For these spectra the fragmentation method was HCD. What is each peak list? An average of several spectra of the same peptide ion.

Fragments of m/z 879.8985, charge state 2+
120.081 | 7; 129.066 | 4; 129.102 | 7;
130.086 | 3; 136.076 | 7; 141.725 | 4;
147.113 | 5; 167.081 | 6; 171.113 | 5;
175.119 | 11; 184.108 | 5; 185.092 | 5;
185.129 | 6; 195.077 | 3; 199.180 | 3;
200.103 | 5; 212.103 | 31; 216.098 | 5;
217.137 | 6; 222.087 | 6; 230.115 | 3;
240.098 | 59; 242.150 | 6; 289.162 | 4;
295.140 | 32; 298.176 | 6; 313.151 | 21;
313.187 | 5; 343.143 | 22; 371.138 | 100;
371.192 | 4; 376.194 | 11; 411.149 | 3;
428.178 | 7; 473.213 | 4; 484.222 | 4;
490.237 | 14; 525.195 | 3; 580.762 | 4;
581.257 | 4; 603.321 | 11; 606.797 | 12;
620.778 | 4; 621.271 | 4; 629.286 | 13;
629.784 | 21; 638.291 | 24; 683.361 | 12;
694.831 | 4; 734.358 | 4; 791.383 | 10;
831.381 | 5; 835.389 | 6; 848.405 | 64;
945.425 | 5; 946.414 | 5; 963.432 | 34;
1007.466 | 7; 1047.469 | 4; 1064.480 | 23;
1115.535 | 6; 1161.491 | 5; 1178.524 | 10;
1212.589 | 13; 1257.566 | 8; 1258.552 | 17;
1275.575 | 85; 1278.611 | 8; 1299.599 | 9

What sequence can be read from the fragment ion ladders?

Charge 2+ and m/z 879.8985 put the neutral mass of the precursor at 1757.782 Da.

The y ladder begins at 19.018 (water plus a proton) and is read from the C-terminus:
y1 175.119: +156.101 = R
y2 289.162: +114.043 = N
y3 376.194: +87.032 = S
y4 490.237: +114.043 = N
y5 603.321: +113.084 = L/I
y6 734.358: +131.037 = M
y7 791.383: +57.025 = G
y8 848.405: +57.022 = G
y9 963.432: +115.027 = a mass that would fit D
y10 1064.480: +101.048 = T
y11 1178.524: +114.044 = N
y12 1275.575: +97.051 = P
MH+ minus the last y ion: 483.21 = a gap that this step does not resolve

Series: b; read from: N-terminus; start: a proton (1.007):
b? 240.098: +239.091 = a gap that this step does not resolve
b? 371.138: +131.040 = M
b? 484.222: +113.084 = L/I

Sequence with mass gaps: [239.091 Da]MLPNT[115.027 Da]GGMLNSNR. Read L as L or I.

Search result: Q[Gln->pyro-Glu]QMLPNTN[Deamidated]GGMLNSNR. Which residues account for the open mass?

239.091 Da is Q[Gln->pyro-Glu]Q, whose residues add up to 239.091.
115.027 Da is N[Deamidated], whose residues add up to 115.027.
Peptide mass: 1757.783 Da (calculated).

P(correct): 0.99
Annotation: 175.119 is y1 | 212.103 is a2 | 216.098 is int(NT) | 222.087 is b2-H2O | 240.098 is b2 | 289.162 is y2 | 295.140 is int(PNT-H2O) | 313.151 is int(PNT) | 343.143 is a3 | 371.138 is b3 | 376.194 is y3 | 428.178 is int(PNTN[Deamidated]) | 473.213 is y4-NH3 | 484.222 is b4 | 490.237 is y4 | 580.762 is y11-H2O^2+ | 581.257 is y11-H2O^2+ M+1 | 603.321 is y5 | 629.286 is y12-H2O^2+ | 629.784 is y12-NH3^2+ | 638.291 is y12^2+ | 694.831 is y13^2+ | 734.358 is y6 | 791.383 is y7 | 831.381 is y8-NH3 | 848.405 is y8 | 945.425 is y9-H2O | 946.414 is y9-H2O M+1 | 963.432 is y9 | 1064.480 is y10 | 1161.491 is y11-NH3 | 1178.524 is y11 | 1257.566 is y12-H2O | 1258.552 is y12-NH3 | 1275.575 is y12